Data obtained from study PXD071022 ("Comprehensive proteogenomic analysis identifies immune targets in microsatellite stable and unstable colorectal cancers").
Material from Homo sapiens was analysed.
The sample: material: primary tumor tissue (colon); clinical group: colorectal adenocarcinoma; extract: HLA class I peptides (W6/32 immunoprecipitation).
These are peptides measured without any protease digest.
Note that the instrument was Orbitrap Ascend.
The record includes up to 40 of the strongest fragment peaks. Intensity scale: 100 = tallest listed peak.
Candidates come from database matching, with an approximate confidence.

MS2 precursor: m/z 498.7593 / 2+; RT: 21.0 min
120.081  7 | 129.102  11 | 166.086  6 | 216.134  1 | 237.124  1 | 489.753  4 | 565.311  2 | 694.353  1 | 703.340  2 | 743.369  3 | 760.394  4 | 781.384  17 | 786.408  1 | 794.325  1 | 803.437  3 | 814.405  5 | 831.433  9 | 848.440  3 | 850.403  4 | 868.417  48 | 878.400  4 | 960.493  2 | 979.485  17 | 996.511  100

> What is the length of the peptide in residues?
Peptide length = 9 residues.

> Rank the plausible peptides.
KSSERTAAF
How sure: 99%

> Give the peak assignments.
| m/z | ion |
|---|---|
| 996.511 | prec |
| 868.417 | y(8) |
| 781.384 | y(7) |
| 831.433 | b(8) |
| 120.081 | imm F |
| 166.086 | y(1) |
| 814.405 | b(8)-NH3 |
| 850.403 | y(8)-H2O |
| 489.753 | prec-H2O++ |
| 760.394 | b(7) |
| 743.369 | b(7)-NH3 |
| 803.437 | a(8) |
| 565.311 | y(5) |
| 694.353 | y(6) |
| 237.124 | y(2) |
| 216.134 | b(2) |